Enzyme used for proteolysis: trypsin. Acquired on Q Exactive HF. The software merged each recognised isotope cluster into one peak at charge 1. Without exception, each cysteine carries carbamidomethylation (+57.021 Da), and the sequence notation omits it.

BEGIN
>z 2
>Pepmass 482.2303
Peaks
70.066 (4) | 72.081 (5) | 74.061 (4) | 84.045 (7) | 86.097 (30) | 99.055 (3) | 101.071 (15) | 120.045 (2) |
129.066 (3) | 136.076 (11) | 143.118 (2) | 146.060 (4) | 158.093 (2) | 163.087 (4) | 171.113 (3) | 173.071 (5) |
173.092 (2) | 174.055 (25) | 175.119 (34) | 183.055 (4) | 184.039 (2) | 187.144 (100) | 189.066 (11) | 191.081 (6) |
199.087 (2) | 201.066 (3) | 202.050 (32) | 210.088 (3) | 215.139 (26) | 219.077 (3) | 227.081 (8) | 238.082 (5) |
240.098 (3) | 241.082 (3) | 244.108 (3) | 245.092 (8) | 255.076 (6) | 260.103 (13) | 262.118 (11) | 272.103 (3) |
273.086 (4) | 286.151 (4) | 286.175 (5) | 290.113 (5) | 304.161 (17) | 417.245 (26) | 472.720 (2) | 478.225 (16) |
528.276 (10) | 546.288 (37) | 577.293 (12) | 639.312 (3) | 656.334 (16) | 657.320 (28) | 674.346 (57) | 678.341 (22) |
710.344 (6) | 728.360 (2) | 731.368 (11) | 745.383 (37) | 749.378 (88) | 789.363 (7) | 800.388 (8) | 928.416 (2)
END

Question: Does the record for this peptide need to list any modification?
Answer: Yes, it has dioxidation on W1.

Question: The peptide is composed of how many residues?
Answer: Peptide length = 7 residues.

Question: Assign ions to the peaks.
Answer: y1 +R 175.119, y2 +E 304.161, y3 +L 417.245, y4 +E 546.288, y5 +Q 674.346, y6 +A 745.383, b2 +W(diox)A 290.113, y1-NH3 158.093, y2-H2O 286.151, y4-H2O 528.276, y5-H2O 656.334, y5-NH3 657.320, y6-NH3 728.360, b2-H2O 272.103, a1 191.081, a2 262.118, imm(E-H2O) 84.045, imm(L/I) 86.097, imm(Q) 101.071

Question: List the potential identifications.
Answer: W(diox)AQELER
Est. probability: 90%